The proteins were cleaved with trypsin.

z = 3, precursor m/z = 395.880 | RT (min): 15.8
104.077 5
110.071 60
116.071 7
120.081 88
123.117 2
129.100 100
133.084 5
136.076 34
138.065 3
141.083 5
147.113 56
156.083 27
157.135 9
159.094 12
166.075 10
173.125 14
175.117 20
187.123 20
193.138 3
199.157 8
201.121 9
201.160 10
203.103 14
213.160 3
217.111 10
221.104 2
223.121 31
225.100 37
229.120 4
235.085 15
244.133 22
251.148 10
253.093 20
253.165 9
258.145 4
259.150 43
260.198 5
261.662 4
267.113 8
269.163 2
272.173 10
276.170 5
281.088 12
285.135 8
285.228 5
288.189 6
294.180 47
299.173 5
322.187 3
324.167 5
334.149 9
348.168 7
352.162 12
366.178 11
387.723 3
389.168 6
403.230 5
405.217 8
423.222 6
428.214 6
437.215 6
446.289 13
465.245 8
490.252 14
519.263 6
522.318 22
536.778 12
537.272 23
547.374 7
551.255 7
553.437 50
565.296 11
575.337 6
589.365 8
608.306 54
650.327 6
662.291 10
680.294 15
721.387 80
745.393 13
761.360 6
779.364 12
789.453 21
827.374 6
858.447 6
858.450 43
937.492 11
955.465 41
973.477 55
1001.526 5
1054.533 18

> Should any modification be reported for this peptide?
Yep: deamidation on N3.

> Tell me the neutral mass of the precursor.
It comes to 1184.618 Da, via (m/z − 1.00728) × 3.

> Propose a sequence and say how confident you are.
LVN[+0.9840]HLANEFK
P(correct): 99%
Other contenders: none found

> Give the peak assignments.
m/z 110.07: H immonium
m/z 120.08: F immonium
m/z 147.11: y1
m/z 213.16: b2
m/z 276.17: y2-H2O
m/z 294.18: y2
m/z 299.17: int LAN
m/z 322.19: int HLA
m/z 352.16: int VN[+0.9840]H
m/z 366.18: int N[+0.9840]HL
m/z 405.22: y3-H2O
m/z 423.22: y3
m/z 428.21: int LANE
m/z 437.22: int N[+0.9840]HLA
m/z 465.25: b4
m/z 519.26: y4-H2O
m/z 536.78: y9(2+)
m/z 537.27: y4
m/z 608.31: y5
m/z 721.39: y6
m/z 745.39: b7-H2O
m/z 858.45: y7
m/z 955.47: y8-H2O
m/z 973.48: y8
m/z 1054.53: y9-H2O

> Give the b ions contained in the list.
b2 and b4.

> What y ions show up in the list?
y1, y2, y3, y4, y5, y6, y7, y8 and y9.

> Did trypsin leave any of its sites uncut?
None.

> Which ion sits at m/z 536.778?
The ion observed at m/z 536.778 is y9(2+). It represents the last 9 residues (VNHLANEFK), charge 2+.